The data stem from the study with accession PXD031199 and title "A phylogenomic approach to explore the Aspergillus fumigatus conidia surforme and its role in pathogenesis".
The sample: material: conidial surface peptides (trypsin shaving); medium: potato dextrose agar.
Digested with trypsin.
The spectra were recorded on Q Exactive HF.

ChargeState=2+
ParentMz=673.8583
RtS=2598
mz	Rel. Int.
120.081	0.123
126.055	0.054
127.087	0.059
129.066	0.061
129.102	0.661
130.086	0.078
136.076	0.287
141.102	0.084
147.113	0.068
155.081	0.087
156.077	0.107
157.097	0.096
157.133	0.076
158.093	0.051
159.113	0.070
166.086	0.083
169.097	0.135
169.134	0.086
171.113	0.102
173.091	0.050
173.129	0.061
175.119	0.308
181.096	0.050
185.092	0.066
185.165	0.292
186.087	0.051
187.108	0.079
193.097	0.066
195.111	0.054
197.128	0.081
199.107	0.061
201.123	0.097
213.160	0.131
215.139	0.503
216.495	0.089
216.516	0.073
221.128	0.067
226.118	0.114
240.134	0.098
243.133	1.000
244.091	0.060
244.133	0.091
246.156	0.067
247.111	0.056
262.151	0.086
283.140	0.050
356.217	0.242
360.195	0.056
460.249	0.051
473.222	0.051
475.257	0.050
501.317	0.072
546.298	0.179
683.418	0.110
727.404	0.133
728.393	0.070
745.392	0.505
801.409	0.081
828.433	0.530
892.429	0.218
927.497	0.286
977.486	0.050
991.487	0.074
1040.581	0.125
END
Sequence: IELVM(ox)AQANVSR, 99%
PTMs: oxidation on M5 | Chemical formula: C56H99N17O19S | Precursor error: -0.3 ppm | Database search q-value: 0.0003
Matched peaks:
y1-17	158.093
y1	175.119
a2	215.139
b2	243.133
y2	262.151
b3	356.217
internal LVM(ox)	360.195
y4	475.257
y5	546.298
y7	745.392
b7	801.409
y8-64	828.433
y8	892.429
y9-64	927.497
y9	991.487
y10-64	1040.581